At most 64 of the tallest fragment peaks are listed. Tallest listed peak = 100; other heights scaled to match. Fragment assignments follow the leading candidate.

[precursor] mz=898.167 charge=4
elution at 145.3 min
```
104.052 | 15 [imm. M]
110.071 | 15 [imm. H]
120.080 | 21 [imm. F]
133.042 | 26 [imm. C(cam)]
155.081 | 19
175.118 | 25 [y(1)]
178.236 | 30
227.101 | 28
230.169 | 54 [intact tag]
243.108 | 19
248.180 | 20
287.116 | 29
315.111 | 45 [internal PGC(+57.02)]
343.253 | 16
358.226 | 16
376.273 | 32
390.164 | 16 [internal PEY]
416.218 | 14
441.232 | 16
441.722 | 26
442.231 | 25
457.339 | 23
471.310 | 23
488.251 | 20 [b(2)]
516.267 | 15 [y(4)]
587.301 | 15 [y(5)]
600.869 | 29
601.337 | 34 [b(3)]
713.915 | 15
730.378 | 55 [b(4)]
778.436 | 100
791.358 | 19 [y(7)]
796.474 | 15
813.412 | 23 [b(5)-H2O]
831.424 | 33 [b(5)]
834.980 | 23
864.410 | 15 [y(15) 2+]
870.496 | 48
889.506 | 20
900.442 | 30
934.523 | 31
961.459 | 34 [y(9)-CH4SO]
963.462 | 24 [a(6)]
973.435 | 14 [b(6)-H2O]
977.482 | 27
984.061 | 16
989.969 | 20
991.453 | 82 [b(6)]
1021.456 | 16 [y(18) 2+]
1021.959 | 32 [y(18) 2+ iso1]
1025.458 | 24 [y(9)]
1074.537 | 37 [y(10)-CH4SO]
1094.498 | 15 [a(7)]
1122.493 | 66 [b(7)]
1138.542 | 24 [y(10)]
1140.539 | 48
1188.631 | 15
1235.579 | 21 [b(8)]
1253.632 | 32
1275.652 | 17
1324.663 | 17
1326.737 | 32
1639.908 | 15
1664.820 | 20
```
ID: (+229.16)-EELETC(+57.02)MINQAPGC(+57.02)PEYSILSFM(+15.99)GAFHGR, 99%
Modifications: a TMT 6/10/11-plex tag on the N-terminus, carbamidomethylation on C6, carbamidomethylation on C14 and oxidation on M23 | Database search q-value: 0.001 | Protein: 4-aminobutyrate aminotransferase, mitochondrial (ABAT, A0ABI7WPM3) | Taxon: Felis catus | Measured neutral mass: 3588.639 Da | Order not shown by the fragments: E1-E2, N9-A11, P12-C14, P15-I19, S21-F22, M23-G24, F26-G28

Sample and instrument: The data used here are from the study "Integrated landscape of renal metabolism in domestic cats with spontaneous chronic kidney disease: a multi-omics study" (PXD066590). The sample was sourced from Felis catus. The study profiles metabolic reprogramming in the kidneys of domestic cats with spontaneous chronic kidney disease, comparing healthy controls, early-stage (IRIS 1/2) and late-stage (IRIS 3/4) CKD. Renal cortex and medulla proteomes were measured with TMT 6-plex multiplexing, with pooled reference channels in every set, alongside serum metabolomics and tissue RNA-seq. Sample details: material: kidney cortex. Enzyme: trypsin. The data come from Orbitrap Fusion Lumos.